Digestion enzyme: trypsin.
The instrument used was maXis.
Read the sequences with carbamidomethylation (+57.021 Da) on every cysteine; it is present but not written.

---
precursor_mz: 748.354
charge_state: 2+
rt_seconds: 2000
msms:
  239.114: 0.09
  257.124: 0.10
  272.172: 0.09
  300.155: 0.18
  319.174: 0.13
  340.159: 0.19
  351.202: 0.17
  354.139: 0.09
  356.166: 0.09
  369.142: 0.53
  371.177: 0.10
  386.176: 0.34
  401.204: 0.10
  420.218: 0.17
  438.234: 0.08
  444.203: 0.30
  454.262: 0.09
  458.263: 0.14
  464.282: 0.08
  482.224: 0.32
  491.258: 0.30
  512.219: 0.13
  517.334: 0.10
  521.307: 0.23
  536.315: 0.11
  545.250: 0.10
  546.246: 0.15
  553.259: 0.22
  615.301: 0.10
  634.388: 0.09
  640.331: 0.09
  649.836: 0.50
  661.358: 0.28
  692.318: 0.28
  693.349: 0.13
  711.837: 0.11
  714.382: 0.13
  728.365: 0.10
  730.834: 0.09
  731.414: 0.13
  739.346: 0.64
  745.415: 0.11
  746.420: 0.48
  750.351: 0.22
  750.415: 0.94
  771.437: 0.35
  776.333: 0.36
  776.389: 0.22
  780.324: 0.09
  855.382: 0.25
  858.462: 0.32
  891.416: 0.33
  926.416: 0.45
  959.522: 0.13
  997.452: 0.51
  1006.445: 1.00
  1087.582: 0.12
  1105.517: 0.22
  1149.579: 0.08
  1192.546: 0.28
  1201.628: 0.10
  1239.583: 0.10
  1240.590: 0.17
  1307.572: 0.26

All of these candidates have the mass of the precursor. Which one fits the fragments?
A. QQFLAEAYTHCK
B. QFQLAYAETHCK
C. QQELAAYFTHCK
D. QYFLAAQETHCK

C, namely QQELAAYFTHCK. b and y ions matched to peaks: 4 for A, 2 for B, 8 for C and 2 for D.

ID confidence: near certain
Fragment annotation: 444.203 (y3); 545.250 (y4); 692.318 (y5); 855.382 (y6); 926.416 (y7); 997.452 (y8); 1239.583 (y10); 257.124 (b2); 239.114 (b2-18); 369.142 (b3-17); 482.224 (b4-17); 553.259 (b5-17); 739.346 (precursor-18^2+)